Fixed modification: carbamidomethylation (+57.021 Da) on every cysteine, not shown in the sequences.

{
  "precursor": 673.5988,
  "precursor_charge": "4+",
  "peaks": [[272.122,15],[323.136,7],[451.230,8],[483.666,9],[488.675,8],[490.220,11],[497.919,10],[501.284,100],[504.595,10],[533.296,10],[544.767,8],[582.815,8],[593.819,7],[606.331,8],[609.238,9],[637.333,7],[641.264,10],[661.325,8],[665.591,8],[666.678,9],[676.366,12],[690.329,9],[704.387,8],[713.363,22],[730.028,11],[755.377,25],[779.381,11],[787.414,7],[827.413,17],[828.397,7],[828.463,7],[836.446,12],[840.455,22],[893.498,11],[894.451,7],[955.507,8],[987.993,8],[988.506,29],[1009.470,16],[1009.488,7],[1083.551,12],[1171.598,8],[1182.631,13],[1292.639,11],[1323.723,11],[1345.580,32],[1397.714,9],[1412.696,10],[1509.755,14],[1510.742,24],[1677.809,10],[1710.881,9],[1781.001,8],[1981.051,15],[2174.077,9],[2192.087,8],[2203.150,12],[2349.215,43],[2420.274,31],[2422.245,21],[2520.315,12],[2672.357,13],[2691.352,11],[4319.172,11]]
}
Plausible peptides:
* GDVAFVKHQTVPQNTGGKNPDPWAK [99%]
Modified residues: none
Molecular formula: C120H183N35O36
Theoretical neutral mass: 2690.3565 Da
Precursor mass error: +3.6 ppm
Share of listed intensity explained: 43%
Backbone bonds with an ion: 12 of 24
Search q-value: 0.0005
Protein's organism: Homo sapiens
Stretches of unproven order: G1-D2, V6-K7, H8-T10, Q13-G17, P20-D21, P22-K25
Marked peaks: 501.284 y4+, 2349.215 y21+, 2420.274 y22+, 755.377 y14++, 713.363 y6+, 840.455 y23+++, 827.413 y7+, 272.122 b3+, 1509.755 y14+, 1182.631 b11+, 836.446 b8-H2O+, 1083.551 b10+, 490.220 b5+, 1412.696 y13+, 2174.077 b21-NH3+, 987.993 y18++, 582.815 b11-H2O++, 955.507 y8+

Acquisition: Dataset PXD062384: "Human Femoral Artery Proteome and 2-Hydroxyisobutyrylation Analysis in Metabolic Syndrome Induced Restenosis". The analysed material came from Homo sapiens. Protein cleavage by trypsin. Analysis was carried out on timsTOF Pro. Fragment peaks have been charge-reduced to 1+ wherever their charge could be determined.